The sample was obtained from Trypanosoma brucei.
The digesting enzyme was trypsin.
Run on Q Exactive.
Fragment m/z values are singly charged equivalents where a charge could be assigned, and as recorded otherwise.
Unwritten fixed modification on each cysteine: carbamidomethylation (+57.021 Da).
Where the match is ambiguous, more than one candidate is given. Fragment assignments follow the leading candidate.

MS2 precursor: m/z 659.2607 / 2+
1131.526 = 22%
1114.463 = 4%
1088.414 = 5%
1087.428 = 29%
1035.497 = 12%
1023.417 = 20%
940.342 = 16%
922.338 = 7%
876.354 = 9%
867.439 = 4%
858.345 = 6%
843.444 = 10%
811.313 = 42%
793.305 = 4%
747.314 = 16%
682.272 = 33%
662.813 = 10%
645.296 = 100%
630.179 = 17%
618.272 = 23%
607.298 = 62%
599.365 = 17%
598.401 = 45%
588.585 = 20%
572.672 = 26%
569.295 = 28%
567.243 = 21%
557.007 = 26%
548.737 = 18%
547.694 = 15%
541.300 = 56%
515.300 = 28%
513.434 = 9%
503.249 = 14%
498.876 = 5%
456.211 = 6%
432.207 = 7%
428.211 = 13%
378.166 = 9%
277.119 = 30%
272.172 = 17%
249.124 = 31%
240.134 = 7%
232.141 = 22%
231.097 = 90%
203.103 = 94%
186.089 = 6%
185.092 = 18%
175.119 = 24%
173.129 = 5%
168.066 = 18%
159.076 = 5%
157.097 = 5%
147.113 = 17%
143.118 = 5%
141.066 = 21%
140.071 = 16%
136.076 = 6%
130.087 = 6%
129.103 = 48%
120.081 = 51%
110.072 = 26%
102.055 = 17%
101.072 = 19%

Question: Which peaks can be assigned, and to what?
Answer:
203.103 a2+
231.097 b2+
120.081 immonium F
129.103 y1-H2O+
811.313 y7+
682.272 y6+
1087.428 y9+
618.272 y6-CH4SO+
567.243 y5+
102.055 immonium E
147.113 y1+
747.314 y7-CH4SO+
503.249 y5-CH4SO+
876.354 y8-CH4SO+
378.166 b3+
922.338 y8-H2O+
130.087 y1-NH3+
793.305 y7-H2O+

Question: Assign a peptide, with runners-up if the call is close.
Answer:
* TEFEEN[Deamidated]GSM[Oxidation]EK: 99%

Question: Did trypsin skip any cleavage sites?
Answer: The peptide contains none.

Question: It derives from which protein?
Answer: Vacuolar proton pump subunit B (Tb11.01.3560, Q383B1), residues 230 to 240.